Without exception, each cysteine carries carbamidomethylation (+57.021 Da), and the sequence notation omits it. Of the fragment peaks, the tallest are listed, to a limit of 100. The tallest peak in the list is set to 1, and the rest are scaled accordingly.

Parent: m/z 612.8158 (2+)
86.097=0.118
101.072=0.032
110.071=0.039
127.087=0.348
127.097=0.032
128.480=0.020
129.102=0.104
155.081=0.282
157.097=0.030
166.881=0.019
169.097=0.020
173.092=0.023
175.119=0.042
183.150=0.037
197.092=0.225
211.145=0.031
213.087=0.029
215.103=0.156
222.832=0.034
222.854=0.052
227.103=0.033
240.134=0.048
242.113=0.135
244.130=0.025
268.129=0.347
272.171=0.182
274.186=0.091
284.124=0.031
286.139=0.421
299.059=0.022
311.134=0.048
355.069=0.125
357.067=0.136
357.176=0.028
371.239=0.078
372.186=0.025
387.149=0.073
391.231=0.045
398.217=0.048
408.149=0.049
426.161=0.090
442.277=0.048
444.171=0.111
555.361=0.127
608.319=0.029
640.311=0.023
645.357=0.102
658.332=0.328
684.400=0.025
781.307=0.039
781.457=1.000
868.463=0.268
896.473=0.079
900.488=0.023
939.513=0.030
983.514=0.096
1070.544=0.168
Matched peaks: 86.097 Imm-L/I, 127.087 a2, 155.081 b2, 175.119 y1, 213.087 int(DP), 227.103 int(PE), 242.113 b3, 272.171 y2, 311.134 b4-H2O, 371.239 y3, 387.149 int(PSSD), 391.231 y7^2+, 426.161 b5-H2O, 442.277 y4, 444.171 b5, 555.361 y5, 684.400 y6, 781.457 y7, 983.514 y9, 1070.544 y10
Top candidate: GPSSDPELAVPR (prob. 99%)
Elemental formula: C52H85N15O19
Calculated mass: 1223.6146 Da
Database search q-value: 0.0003
Source protein: Large ribosomal subunit protein eL14 domain-containing protein (BJF96_g8771, A0A2J8E1S0)
Protein positions: 48-59
Organism: Verticillium dahliae
Order taken from the database: G1-P2, S4-D5

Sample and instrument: Species sampled: Verticillium dahliae JR2. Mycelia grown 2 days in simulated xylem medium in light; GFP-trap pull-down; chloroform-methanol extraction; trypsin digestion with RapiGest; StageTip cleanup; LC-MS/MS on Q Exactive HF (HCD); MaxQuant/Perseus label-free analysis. The sample: strain: JR2; material: mycelium; medium: simulated xylem medium; time: 2 days; extract: GFP pull-down eluate. Digestion protease: trypsin. Spectra were acquired on Q Exactive HF. Multiply charged fragments may be listed at their singly charged m/z, since the data were charge-deconvoluted.